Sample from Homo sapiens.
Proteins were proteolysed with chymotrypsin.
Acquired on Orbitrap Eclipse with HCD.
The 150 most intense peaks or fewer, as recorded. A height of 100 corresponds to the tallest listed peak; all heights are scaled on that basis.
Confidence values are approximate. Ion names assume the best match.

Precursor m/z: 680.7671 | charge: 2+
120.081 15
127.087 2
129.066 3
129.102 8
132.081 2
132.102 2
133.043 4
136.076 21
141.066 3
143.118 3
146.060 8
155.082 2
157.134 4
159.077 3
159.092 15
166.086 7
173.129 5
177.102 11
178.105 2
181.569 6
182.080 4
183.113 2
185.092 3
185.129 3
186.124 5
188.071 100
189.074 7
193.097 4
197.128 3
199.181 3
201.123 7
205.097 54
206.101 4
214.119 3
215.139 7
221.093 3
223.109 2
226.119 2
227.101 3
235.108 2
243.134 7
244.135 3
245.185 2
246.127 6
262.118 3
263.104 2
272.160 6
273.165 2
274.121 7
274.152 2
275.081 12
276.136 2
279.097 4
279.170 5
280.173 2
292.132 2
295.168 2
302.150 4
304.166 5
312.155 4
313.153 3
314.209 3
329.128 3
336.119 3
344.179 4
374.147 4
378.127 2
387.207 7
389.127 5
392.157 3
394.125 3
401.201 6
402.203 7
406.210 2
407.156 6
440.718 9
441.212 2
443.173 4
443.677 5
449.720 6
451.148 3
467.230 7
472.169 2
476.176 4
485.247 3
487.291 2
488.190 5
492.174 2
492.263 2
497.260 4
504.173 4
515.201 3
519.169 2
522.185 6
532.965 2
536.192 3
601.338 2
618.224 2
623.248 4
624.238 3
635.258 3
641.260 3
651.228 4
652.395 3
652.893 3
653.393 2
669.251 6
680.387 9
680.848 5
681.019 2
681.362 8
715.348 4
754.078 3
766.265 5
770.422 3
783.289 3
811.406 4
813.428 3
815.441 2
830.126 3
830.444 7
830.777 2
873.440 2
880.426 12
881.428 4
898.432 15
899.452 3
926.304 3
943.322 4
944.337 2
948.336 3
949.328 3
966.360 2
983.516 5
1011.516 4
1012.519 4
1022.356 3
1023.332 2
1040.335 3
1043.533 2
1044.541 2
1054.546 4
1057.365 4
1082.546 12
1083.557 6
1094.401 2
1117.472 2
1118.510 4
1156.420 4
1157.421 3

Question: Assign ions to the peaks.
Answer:
120.081  Imm-F
129.066  b2
133.043  Imm-C(cam)
136.076  Imm-Y
159.092  Imm-W
205.097  y1
206.101  y1 isotope
274.121  b3-H2O
292.132  b3
304.166  y2
336.119  GYD internal
374.147  C[+57.0215]NV internal
378.127  DDF internal
389.127  NC[+57.0215]N internal
394.125  YDD internal
407.156  b4
451.148  GYDD internal
488.190  NC[+57.0215]NV internal
492.174  DDFN internal
504.173  b5-H2O
522.185  b5
536.192  FNC[+57.0215]N internal
641.260  a6
669.251  b6
766.265  b7-NH3
783.289  b7
926.304  b8-NH3
943.322  b8
1040.335  b9-NH3
1057.365  b9
1156.420  b10
1157.421  b10 isotope

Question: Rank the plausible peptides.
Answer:
* AGYDDFNC[+57.0215]NVW | 99%

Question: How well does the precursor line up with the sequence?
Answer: The mass error is +0.5 ppm, as the calculated m/z is 680.7668.